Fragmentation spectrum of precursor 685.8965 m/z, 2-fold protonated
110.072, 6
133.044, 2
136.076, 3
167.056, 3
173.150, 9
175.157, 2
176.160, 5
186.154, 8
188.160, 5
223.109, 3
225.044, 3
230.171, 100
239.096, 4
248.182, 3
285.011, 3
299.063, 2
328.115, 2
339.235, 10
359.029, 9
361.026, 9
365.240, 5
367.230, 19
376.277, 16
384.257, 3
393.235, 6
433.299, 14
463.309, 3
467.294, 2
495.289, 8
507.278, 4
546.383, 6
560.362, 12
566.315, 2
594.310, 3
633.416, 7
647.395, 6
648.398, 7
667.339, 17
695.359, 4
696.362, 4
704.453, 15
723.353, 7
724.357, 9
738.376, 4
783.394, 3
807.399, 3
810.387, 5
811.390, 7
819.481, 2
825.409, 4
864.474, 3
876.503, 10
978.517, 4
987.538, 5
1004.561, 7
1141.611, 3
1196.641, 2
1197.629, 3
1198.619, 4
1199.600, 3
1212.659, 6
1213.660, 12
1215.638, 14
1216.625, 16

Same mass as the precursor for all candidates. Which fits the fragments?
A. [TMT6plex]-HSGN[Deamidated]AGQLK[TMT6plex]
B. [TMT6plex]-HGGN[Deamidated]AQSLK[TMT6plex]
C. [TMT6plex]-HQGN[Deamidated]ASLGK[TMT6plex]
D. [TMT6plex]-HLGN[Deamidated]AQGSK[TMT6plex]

Answer: C, [TMT6plex]-HQGN[Deamidated]ASLGK[TMT6plex]. b and y ions that find a matching peak: 3 for A, 5 for B, 13 for C and 5 for D.

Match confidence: 99%
Fragment ions:
230.171: tag ion
367.230: b1
667.339: b4
376.277: y1
704.453: y5
433.299: y2
876.503: y7
339.235: a1
495.289: b2
633.416: y4
1004.561: y8
110.072: imm(H)
546.383: y3
987.538: y8-NH3
738.376: b5
825.409: b6
807.399: b6-H2O
819.481: y6
467.294: a2